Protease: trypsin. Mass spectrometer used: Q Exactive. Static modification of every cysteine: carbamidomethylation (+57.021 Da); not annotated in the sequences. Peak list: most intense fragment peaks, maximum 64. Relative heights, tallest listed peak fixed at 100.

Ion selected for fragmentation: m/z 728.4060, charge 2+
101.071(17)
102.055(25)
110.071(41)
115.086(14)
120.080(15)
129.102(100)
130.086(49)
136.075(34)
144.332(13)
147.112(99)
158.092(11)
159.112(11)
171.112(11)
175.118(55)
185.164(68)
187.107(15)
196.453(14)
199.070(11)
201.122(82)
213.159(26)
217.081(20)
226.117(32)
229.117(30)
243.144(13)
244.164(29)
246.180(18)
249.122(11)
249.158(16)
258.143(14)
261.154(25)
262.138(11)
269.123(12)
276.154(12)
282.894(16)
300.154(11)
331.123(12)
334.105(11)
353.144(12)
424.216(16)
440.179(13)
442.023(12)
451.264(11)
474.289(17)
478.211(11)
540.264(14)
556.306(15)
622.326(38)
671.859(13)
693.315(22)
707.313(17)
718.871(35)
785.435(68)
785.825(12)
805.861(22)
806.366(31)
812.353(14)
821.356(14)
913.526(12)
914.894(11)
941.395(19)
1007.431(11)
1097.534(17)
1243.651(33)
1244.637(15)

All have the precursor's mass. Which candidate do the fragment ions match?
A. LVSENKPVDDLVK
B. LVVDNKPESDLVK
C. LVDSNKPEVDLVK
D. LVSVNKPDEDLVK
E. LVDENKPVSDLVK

(A)
Matched b and y ion counts: 10 for A, 8 for B, 8 for C, 8 for D and 8 for E.

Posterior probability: 99%
Annotated peaks: y1 (147.11), y2 (246.18), y4 (474.29), y7 (785.44), y8 (913.53), y11 (1243.65), y11^2 (622.33), y12^2 (671.86), b2 (213.16), b10 (1097.53), y1-H2O (129.10), y1-NH3 (130.09), b10-H2O^2 (540.26), a2 (185.16), SEN internal (331.12), E immonium (102.06)